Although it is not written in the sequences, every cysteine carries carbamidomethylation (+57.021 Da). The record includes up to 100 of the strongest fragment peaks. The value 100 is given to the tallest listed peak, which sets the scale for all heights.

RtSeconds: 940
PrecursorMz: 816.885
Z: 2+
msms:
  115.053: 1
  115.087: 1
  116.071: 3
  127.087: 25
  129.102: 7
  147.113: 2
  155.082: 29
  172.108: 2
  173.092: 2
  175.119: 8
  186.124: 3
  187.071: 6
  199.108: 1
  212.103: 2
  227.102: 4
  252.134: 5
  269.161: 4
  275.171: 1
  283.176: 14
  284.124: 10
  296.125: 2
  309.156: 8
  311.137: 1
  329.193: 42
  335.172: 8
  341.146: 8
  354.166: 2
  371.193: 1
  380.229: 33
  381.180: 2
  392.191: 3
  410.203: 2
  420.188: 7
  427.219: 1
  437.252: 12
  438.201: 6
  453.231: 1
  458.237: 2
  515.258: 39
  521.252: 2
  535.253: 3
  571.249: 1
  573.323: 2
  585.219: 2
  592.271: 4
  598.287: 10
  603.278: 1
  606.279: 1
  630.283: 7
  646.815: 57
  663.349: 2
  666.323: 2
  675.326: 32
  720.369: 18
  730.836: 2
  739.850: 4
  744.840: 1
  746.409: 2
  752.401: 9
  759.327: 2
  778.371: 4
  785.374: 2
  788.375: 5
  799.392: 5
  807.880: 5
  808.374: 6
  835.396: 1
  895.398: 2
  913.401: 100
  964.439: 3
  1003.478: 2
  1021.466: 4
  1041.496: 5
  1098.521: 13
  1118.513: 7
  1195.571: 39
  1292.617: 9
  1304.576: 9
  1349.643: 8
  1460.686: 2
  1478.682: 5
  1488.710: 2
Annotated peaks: y1 +R 175.119; y3 +PG 329.193; y4 +E 458.237; y5 +G 515.258; y6 +D 630.283; y7 +E 759.327; y9 +PG 913.401; y10 +K 1041.496; y10(2+) 521.252; y11 +G 1098.521; y12 +P 1195.571; y12(2+) 598.287; y13 +P 1292.617; y13(2+) 646.815; y14 +G 1349.643; y14(2+) 675.326; y15 +E 1478.682; y15(2+) 739.850; y16(2+) +P 788.375; b2 +GP 155.082; b3 +E 284.124; b4 +G 341.146; b5 +P 438.201; b6 +P 535.253; b7 +G 592.271; b8 +K 720.369; b11 +PGE 1003.478; b12 +D 1118.513; b14 +GE 1304.576; y9-H2O 895.398; y14-H2O(2+) 666.323; y15-H2O 1460.686; y15-H2O(2+) 730.836; b5-H2O 420.188; a2 127.087; a5 410.203; precursor-H2O(2+) 807.880; precursor-NH3(2+) 808.374; internal GK 186.124; internal EG 187.071; internal PE-CO 199.108; internal PE 227.102; internal GPP 252.134; internal PGK 283.176; internal GPPG 309.156; internal PPGK 380.229; internal PEGP 381.180; internal PGKPG 437.252; internal PGEDGE 585.219
Interpretation: GPEGPPGKPGEDGEPGR (confidence 99%)
PTMs: none | Elemental formula: C68H105N21O26 | Protein's organism: Canis lupus | Neutral mass: 1631.755 Da

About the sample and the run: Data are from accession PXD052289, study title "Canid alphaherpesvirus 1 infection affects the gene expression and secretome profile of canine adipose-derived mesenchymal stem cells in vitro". The sample under study is from Canis lupus familiaris. The study asks how infection with canid alphaherpesvirus 1 changes canine adipose-derived mesenchymal stem cells. Cells from six donor dogs were left uninfected or infected, and the proteins they secreted into serum-free medium over 48 hours were profiled by label-free LC-MS/MS. The peptides result from digestion with trypsin. Recorded on Q Exactive Plus.